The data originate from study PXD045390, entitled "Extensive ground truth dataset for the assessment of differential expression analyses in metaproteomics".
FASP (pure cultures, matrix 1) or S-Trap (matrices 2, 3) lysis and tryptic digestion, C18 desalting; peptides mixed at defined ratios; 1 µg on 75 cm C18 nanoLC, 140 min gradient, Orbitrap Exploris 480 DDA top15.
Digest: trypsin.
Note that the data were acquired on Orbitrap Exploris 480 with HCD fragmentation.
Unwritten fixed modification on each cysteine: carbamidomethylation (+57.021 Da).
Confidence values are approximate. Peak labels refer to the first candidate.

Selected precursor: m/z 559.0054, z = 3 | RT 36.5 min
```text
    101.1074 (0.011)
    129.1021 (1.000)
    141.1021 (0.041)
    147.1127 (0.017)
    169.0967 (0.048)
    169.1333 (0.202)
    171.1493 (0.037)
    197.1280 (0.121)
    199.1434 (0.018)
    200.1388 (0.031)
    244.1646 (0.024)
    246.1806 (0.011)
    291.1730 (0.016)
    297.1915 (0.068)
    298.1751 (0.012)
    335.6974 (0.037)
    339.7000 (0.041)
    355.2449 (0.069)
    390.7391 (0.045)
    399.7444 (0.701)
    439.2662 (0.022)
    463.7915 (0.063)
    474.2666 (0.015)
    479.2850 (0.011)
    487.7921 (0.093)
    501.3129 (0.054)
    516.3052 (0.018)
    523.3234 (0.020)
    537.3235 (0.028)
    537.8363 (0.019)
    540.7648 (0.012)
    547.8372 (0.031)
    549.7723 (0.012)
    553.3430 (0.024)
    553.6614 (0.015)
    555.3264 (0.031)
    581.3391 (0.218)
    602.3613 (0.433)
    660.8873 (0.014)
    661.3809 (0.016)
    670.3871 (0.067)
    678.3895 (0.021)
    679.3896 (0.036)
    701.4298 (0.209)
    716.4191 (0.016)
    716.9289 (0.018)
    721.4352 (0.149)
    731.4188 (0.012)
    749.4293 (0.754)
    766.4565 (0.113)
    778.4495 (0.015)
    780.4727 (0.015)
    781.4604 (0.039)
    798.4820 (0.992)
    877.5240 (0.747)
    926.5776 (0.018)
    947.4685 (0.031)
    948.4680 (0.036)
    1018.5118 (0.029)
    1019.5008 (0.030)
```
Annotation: y1-H2O 129.1021, y7 798.4820, b7 749.4293, b8 877.5240, y7++ 399.7444, y5 602.3613, b5 581.3391, y6 701.4298, int(PV-CO) 169.1333, a7 721.4352, int(PV) 197.1280, b9++ 487.7921, b3 355.2449, int(PAK) 297.1915, y8++ 463.7915, y4 501.3129, int(PA) 169.0967, y7-H2O++ 390.7391, int(PA-CO) 141.1021, b6++ 339.7000, y7-NH3 781.4604, a2 171.1493, int(PVTTR) 555.3264, y10++ 547.8372, int(AK) 200.1388, b10++ 537.3235, y2 244.1646, a5 553.3430, b8++ 439.2662, b6 678.3895, y8 926.5776, b2 199.1434, y1 147.1127, b13++ 716.4191, b5++ 291.1730, y7-H2O 780.4727, y12++ 660.8873, int(PVT) 298.1751, b7-H2O 731.4188, imm K 101.1074
Match: VVRPEPAKPVTTRPK [very strong]
Modified residues: none; Monoisotopic mass: 1673.9941 Da; Matched intensity: 92%; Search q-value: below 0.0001; Neutral mass: 1673.994 Da